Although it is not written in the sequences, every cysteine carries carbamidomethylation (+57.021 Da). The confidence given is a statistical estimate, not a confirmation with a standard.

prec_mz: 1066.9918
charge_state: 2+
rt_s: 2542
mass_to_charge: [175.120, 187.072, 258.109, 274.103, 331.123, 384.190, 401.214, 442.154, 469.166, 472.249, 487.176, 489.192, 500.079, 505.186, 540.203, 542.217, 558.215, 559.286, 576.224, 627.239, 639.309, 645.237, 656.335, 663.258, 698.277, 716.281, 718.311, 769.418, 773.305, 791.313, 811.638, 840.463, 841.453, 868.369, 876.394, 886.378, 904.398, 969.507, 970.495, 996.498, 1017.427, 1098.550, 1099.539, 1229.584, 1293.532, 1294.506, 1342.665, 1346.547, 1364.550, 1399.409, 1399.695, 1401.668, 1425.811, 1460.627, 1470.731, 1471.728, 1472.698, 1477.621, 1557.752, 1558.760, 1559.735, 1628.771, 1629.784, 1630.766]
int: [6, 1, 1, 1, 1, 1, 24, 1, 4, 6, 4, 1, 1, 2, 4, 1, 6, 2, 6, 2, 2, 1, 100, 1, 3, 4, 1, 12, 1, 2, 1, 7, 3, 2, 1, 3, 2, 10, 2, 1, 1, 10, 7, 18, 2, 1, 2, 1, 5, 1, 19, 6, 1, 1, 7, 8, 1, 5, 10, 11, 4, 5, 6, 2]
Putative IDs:
1) SSGSGEASAGLMEEALPSAPER (confident)
PTMs: none; Mass error: -0.1 ppm; Intensity explained: 85%; From protein: Prolyl hydroxylase EGLN2 (EGLN2, Q96KS0); Observed mass: 2131.969 Da; Order not fixed by the main ion series: S1-E6, P20-E21
Fragment matches: 175.12 y1+, 401.21 y3+, 472.25 y4+, 559.29 y5+, 656.34 y6+, 769.42 y7+, 840.46 y8+, 969.51 y9+, 1098.55 y10+, 1229.58 y11+, 1342.67 y12+, 1399.70 y13+, 1470.73 y14+, 1557.75 y15+, 1628.77 y16+, 505.19 b6+, 576.22 b7+, 663.26 b8+, 791.31 b10+, 904.40 b11+, 1293.53 b14+, 1364.55 b15+, 1477.62 b16+, 384.19 y3-NH3+, 639.31 y6-NH3+, 487.18 b6-H2O+, 558.22 b7-H2O+, 645.24 b8-H2O+, 716.28 b9-H2O+, 773.31 b10-H2O+, 886.38 b11-H2O+, 1017.43 b12-H2O+, 1346.55 b15-H2O+, 187.07 int. GE, 258.11 int. GEA, 274.10 int. SGE, 331.12 int. GSGE, 1471.73 y14+ iso1, 1558.76 y15+ iso1, 1629.78 y16+ iso1

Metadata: Source organism: Homo sapiens. Recorded for this sample: strain: HEK293T; medium: DMEM with 10% fetal calf serum and 2 mM glutamine; method: Q Exactive, HCD, label-free. How were the ions fragmented? By HCD.